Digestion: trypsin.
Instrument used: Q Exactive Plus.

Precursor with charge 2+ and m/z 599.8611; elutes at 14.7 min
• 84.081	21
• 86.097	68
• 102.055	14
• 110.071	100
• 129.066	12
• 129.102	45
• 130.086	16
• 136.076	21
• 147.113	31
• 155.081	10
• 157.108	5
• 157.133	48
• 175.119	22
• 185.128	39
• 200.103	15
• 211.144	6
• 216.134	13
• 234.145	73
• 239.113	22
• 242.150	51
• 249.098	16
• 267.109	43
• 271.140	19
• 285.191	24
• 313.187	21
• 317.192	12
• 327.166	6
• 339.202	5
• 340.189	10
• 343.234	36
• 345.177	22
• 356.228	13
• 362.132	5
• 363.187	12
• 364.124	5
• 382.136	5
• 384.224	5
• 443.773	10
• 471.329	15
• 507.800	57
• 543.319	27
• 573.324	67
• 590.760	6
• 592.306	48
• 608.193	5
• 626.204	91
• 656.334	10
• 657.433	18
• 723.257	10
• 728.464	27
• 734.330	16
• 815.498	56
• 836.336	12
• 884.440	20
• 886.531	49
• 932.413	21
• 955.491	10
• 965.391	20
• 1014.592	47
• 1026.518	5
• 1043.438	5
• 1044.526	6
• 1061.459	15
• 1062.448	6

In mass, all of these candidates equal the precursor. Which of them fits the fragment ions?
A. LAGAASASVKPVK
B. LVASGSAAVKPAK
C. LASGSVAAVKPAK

(A)
The b and y ions that match come to 15 for A, 2 for B and 5 for C.

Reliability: very strong
Ions assigned:
immonium L/I 86.10
y11^2 507.80
y8 815.50
b3 242.15
y9 886.53
a2 157.13
y11 1014.59
y1-H2O 129.10
b2 185.13
y3 343.23
y1 147.11
y12^2 543.32
y7 728.46
a4 285.19
SASV internal 345.18
immonium K-NH3 84.08
b4 313.19
AGAA internal 271.14
y6 657.43
y1-NH3 130.09
y4 471.33
AGA internal 200.10
y7-NH3^2 356.23
AG internal 129.07
y9^2 443.77
b5 384.22
Probable second peptide in the scan: HEDEDPLESK (2+), giving y2 234.15, b2 267.11, y3 363.19, b3 382.14, y5 573.32, b5 626.20, b6 723.26, b7 836.34, y9 1061.46